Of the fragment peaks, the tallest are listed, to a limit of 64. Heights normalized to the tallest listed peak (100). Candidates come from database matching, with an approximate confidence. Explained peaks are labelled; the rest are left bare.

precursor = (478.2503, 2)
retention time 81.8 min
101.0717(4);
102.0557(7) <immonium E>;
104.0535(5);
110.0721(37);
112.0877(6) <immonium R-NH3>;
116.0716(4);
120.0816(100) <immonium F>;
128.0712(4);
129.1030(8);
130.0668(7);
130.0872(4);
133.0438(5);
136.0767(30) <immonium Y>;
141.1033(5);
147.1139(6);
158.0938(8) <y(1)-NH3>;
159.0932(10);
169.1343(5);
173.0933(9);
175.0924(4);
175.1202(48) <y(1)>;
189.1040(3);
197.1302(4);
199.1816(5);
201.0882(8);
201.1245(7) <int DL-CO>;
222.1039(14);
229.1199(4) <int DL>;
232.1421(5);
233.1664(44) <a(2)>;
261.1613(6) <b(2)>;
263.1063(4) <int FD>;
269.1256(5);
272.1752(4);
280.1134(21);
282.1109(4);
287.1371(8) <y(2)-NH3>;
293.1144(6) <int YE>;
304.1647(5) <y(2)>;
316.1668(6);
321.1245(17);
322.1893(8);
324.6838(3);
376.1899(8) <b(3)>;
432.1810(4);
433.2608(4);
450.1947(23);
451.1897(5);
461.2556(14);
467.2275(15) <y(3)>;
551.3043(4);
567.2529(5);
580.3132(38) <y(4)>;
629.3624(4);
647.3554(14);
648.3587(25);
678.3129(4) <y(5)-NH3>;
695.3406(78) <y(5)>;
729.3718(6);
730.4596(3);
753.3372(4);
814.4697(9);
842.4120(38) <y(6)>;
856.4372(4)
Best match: LFDLYER (0.99)
PTMs: none; Formula: C45H66N10O13; Monoisotopic mass: 954.4811 Da; Error: +5.2 ppm; Explained intensity: 57%; Protein: L-2-hydroxyglutarate dehydrogenase, mitochondrial (A0A8R1WM49); Protein positions: 138-144; Species: Bombyx mori; Precursor neutral mass: 954.486 Da

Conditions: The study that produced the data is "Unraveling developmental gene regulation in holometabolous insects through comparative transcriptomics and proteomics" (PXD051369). The sample derives from Bombyx mori. Sample details: material: whole animal; time: egg, freshly laid (white); stage: egg. Digestion was done with trypsin. Mass spectrometer Orbitrap Exploris 480, fragmentation HCD.